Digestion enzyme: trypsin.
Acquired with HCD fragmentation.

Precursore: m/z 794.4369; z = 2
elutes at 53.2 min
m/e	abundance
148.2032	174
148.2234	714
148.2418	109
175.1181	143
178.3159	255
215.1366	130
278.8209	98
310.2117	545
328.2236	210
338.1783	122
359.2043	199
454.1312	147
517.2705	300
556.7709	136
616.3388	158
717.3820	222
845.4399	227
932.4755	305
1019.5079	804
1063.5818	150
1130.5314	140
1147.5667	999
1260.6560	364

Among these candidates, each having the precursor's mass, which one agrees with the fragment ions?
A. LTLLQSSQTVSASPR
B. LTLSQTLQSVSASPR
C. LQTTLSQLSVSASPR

A (LTLLQSSQTVSASPR). In terms of matched b and y ions, the counts are 12 for A, 7 for B and 4 for C.

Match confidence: firm, 99%
Labelled peaks: {"y1+": 175.1181, "b2+": 215.1366, "b3-H2O+": 310.2117, "b3+": 328.2236, "y3+": 359.2043, "y5+": 517.2705, "y6+": 616.3388, "y7+": 717.3820, "y8+": 845.4399, "y9+": 932.4755, "y10+": 1019.5079, "y11-NH3+": 1130.5314, "y11+": 1147.5667, "y12+": 1260.6560}